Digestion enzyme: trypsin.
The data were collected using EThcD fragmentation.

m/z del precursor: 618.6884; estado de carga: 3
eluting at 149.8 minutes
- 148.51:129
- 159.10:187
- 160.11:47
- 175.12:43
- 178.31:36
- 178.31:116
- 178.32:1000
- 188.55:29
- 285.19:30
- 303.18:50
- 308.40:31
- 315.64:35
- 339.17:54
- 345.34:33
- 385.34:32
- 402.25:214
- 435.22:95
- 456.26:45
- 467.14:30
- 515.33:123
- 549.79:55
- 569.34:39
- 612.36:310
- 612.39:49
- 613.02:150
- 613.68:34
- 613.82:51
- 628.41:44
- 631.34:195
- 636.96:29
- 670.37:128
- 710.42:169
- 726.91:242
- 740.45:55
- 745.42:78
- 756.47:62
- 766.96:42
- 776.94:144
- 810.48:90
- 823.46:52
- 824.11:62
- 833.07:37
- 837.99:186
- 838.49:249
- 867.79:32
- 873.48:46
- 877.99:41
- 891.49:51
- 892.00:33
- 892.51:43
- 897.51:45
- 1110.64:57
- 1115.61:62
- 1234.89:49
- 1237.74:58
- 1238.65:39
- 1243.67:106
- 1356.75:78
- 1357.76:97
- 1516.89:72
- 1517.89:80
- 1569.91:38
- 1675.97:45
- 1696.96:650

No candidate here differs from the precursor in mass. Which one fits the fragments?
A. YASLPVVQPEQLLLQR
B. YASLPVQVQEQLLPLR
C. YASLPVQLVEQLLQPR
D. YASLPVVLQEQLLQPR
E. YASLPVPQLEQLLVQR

Select E (YASLPVPQLEQLLVQR). The number of matched b, y, c and z ions is 13 for A, 12 for B, 12 for C, 12 for D and 25 for E.

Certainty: 99%
Peak identities: y1 +R (175.12) | y2 +Q (303.18) | y3 +V (402.25) | y4 +L (515.33) | y5 +L (628.41) | y6 +Q (756.47) | y10²⁺ (612.36) | y12²⁺ +PV (710.42) | y13²⁺ +L (766.96) | y14²⁺ +S (810.48) | z1 +R (159.10) | z5 (612.39) | z6 +Q (740.45) | z9 +QLE (1110.64) | z13 (1516.89) | z15²⁺ +AS (837.99) | b4 (435.22) | b6 +PV (631.34) | c3 +YAS (339.17) | c7 (745.42) | c8 +Q (873.48) | c10 +LE (1115.61) | c11 +Q (1243.67) | c12 +L (1356.75) | c15 +LVQ (1696.96) | z13+H (1517.89) | z15+H (1675.97) | parent-NH3³⁺ (613.02) | z15²⁺+i (838.49) | c12+i (1357.76)